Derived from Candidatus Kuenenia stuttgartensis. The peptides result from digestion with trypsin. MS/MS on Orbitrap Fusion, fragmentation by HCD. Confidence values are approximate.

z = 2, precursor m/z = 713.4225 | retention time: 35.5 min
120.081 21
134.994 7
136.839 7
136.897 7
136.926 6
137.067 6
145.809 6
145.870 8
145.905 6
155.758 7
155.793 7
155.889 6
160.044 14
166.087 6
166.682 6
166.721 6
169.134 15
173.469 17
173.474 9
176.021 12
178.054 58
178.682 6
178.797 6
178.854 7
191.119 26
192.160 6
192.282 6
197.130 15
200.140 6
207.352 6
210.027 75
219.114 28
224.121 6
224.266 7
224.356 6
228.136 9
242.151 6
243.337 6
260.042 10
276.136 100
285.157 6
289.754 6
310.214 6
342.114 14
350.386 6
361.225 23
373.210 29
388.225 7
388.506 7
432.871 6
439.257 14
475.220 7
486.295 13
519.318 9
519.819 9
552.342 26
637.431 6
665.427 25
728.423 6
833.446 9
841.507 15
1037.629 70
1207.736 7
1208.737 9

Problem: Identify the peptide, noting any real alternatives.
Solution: AFGLPVLELLPEK
Posterior probability: 99%

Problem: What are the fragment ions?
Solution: imm(F) 120.081, a_2 191.119, b_2 219.114, b_3 276.136, int. LPV 310.214, y_3 373.210, int. PVLE 439.257, y_4 486.295, y_9²⁺ 519.318, y_9²⁺ M+1 519.819, int. PVLEL 552.342, int. PVLELL 665.427, y_6 728.423, y_7 841.507, y_9 1037.629, y_11 1207.736, y_11 M+1 1208.737

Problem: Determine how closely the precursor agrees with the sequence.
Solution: The calculated m/z is 713.4212, so the error is +1.8 ppm.

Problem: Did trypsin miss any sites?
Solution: No missed cleavages.

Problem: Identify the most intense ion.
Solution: At m/z 276.136 the ion is b_3, which denotes the first 3 residues (AFG), charge 1+.